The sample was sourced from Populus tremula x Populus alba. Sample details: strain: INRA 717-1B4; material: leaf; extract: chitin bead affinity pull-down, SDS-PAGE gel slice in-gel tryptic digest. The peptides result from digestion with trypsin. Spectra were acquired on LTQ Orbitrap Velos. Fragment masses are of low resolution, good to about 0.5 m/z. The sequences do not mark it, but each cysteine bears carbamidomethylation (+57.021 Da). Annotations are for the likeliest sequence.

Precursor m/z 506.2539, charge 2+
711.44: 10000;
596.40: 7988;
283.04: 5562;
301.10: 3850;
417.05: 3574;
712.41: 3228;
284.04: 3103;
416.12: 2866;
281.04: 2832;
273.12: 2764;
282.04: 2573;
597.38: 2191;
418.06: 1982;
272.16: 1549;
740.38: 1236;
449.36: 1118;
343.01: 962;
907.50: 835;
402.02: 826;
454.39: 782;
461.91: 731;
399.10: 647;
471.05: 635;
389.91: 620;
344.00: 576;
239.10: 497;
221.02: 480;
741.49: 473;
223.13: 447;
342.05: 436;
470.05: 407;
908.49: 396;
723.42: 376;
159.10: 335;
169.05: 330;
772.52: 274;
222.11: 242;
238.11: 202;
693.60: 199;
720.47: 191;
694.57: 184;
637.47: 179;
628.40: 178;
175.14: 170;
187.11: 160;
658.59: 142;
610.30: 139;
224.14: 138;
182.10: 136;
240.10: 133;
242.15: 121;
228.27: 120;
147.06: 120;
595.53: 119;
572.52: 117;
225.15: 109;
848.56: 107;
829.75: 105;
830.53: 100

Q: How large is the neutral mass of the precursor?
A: The calculation (m/z − 1.00728) × 2 returns 1010.493 Da.

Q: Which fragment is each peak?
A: 159.10 [imm W]; 175.14 [y1]; 272.16 [y2]; 273.12 [a2]; 283.04 [b2-H2O]; 301.10 [b2]; 399.10 [b3-NH3]; 416.12 [b3]; 449.36 [y7^2]; 596.40 [y5]; 597.38 [y5 13C]; 711.44 [y6]; 712.41 [y6 13C]; 723.42 [b6-NH3]; 740.38 [b6]; 741.49 [b6 13C]

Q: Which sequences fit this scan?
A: NWDPNLPR 99%

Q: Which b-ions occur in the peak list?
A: b2, b3 and b6.

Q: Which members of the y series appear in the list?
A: y1, y2, y5, y6 and y7.